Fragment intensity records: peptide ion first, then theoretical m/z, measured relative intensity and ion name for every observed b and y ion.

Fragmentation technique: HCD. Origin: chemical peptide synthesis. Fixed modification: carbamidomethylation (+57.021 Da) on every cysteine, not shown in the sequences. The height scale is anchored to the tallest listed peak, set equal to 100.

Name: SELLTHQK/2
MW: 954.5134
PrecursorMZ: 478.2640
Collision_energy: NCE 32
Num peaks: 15
147.113 7 y1
217.082 100 b2
275.171 17 y2
313.685 2 y5^2
330.166 25 b3
370.227 14 y6^2
412.230 26 y3
434.748 3 y7^2
443.250 1 b4
513.278 49 y4
626.362 45 y5
681.357 1 b6
739.446 50 y6
809.415 1 b7
868.489 2 y7

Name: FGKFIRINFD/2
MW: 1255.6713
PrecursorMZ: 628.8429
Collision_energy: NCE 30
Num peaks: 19
134.045 24 y1
205.097 5 b2
281.113 23 y2
333.192 20 b3
375.227 12 b6^2
395.156 3 y3
480.261 29 b4
488.790 24 b8^2
526.798 45 y8^2
555.309 34 y9^2
562.324 19 b9^2
593.345 5 b5
664.341 27 y5
749.446 8 b6
777.425 48 y6
924.494 100 y7
976.573 17 b8
1052.589 8 y8
1109.610 13 y9

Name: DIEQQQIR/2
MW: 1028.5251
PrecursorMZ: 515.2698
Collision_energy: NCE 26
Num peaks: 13
175.119 18 y1
229.118 33 b2
288.203 14 y2
336.693 3 y5^2
358.161 12 b3
401.214 7 y6^2
416.262 19 y3
486.219 3 b4
544.320 36 y4
614.278 3 b5
672.379 50 y5
742.337 2 b6
801.421 100 y6

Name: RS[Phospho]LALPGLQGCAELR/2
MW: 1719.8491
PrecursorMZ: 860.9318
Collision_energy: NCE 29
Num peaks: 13
175.119 14 y1
288.203 20 y2
324.107 17 b2
508.228 21 b4
621.312 74 b5
705.335 5 y6
833.393 10 y7
1016.529 5 b9
1100.552 100 y10
1213.636 21 y11
1284.673 10 y12
1397.757 16 y13
1433.661 4 b13

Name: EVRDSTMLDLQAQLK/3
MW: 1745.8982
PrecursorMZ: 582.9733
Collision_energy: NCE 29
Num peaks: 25
147.113 12 y1
229.118 19 b2
260.197 11 y2
294.179 4 y5^2
344.667 1 b6^2
350.721 7 y6^2
388.255 9 y3
410.187 3 b7^2
459.293 45 y4
464.777 6 y8^2
466.729 2 b8^2
500.246 1 b4
524.242 10 b9^2
580.784 3 b10^2
587.351 48 y5
680.332 3 b12^2
688.326 47 b6
700.435 39 y6
815.462 93 y7
819.367 100 b7
928.546 31 y8
932.451 13 b8
1047.478 46 b9
1059.587 3 y9
1160.562 6 b10

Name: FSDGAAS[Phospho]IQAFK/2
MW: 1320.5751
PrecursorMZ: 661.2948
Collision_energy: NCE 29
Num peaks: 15
147.113 95 y1
235.108 100 b2
294.181 58 y2
350.135 32 b3
365.218 75 y3
478.193 26 b5
493.277 84 y4
606.361 31 y5
773.359 64 y6
844.396 35 y7
915.434 32 y8
972.455 84 y9
1087.482 81 y10
1174.514 56 y11
1175.477 30 b11

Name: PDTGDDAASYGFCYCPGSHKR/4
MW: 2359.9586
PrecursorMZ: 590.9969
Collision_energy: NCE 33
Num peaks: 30
175.119 21 y1
213.087 10 b2
303.214 7 y2
314.135 10 b3
341.193 11 y6^2
371.156 3 b4
388.839 3 y9^3
421.208 11 y7^2
437.862 1 y10^3
440.273 8 y3
486.183 26 b5
502.740 9 y8^2
511.224 2 y12^3
527.305 5 y4
582.755 44 y9^2
584.326 8 y5
601.210 40 b6
656.290 22 y10^2
672.247 23 b7
681.379 100 y6
684.800 70 y11^2
743.284 9 b8
766.332 18 y12^2
809.848 19 y13^2
830.316 7 b9
841.410 35 y7
845.367 4 y14^2
1004.473 24 y8
1164.504 11 y9
1368.594 2 y11

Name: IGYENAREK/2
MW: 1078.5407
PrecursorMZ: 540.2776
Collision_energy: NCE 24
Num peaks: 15
147.113 9 y1
171.113 12 b2
334.176 9 b3
432.257 5 y3
455.225 75 y7^2
463.219 14 b4
483.736 100 y8^2
503.294 11 y4
577.262 4 b5
617.337 35 y5
746.379 40 y6
804.400 4 b7
909.442 21 y7
933.442 16 b8
966.464 40 y8